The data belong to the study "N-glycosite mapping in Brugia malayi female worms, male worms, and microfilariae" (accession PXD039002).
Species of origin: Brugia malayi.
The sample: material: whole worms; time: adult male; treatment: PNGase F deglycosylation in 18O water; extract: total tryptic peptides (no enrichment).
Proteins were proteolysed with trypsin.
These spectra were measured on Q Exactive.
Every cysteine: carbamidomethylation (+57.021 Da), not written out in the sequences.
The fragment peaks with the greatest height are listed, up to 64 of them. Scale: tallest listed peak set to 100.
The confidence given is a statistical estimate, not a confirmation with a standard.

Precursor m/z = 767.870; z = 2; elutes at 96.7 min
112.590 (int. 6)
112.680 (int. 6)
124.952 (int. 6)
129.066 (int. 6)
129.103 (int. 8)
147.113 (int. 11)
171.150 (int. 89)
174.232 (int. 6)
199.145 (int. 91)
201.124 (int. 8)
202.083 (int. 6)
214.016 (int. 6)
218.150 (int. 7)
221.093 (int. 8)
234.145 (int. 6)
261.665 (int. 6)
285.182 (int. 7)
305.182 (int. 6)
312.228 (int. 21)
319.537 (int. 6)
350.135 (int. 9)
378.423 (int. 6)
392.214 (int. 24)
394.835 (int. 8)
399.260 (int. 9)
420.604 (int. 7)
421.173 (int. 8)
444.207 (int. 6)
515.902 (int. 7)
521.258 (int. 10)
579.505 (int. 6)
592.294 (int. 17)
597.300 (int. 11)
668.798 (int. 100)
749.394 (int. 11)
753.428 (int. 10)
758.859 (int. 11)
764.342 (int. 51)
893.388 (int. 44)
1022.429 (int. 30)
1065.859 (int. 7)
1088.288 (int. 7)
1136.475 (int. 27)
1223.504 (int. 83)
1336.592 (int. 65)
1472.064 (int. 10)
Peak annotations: y1 +K at 147.113; y2 +A at 218.150; y3 +S at 305.182; y4 +S at 392.214; y5 +E at 521.258; y6 +A at 592.294; y8 +GD at 764.342; y9 +E at 893.388; y10 +E at 1022.429; y11 +N at 1136.475; y12 +S at 1223.504; y13 +L at 1336.592; y13(2+) at 668.798; b2 +VV at 199.145; b3 +L at 312.228; b4 +S at 399.260; y1-H2O at 129.103; y2-NH3 at 201.124; a2 at 171.150; parent-H2O(2+) at 758.859; internal SN at 202.083; internal LSNE at 444.207
Leading candidate: VVLSNEEGDAESSAK (90%)
Calculated monoisotopic mass: 1533.7158 Da; Matched intensity: 80%; Cleavages seen: 12 of 14; Residues the ladder does not order: G8-D9